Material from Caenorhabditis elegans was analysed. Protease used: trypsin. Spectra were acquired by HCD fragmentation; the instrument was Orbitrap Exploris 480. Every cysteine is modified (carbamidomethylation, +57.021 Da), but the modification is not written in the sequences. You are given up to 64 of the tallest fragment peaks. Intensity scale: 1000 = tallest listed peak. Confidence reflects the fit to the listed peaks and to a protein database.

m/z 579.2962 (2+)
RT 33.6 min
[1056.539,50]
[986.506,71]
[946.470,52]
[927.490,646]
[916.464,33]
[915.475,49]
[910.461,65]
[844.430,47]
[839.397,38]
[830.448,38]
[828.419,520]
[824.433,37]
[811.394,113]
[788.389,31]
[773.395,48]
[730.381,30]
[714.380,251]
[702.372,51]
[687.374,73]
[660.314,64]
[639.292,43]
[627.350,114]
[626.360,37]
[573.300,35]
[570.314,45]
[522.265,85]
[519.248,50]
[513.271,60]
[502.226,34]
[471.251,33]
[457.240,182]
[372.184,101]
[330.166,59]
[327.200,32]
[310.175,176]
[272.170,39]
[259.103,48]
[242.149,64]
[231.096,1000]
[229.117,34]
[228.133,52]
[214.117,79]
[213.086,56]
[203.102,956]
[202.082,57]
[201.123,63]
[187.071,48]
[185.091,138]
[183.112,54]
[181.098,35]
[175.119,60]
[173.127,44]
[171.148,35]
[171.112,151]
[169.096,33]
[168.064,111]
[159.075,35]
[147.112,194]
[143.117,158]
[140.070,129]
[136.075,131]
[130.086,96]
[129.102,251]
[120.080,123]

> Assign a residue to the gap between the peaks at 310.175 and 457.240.
Observed difference: 147.065. Matching residue: phenylalanine (F). Residue mass: 147.068.

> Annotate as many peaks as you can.
147.112: y1
310.175: y2
457.240: y3
627.350: y5
714.380: y6
828.419: y7
927.490: y8
1056.539: y9
231.096: b2
330.166: b3
129.102: y1-18
130.086: y1-17
811.394: y7-17
910.461: y8-17
213.086: b2-18
203.102: a2
143.117: internal GL-28
171.112: internal GL
201.123: internal EV-28
202.082: internal NS
214.117: internal VN
229.117: internal EV
259.103: internal NSG
372.184: internal NSGL
120.080: imm. F
136.075: imm. Y

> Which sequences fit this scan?
1. TEVNSGLFYK - 0.99

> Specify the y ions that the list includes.
y1, y2, y3, y5, y6, y7, y8 and y9.

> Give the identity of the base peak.
Peak at m/z 231.096, assigned b2: the first 2 residues (TE), charge 1+.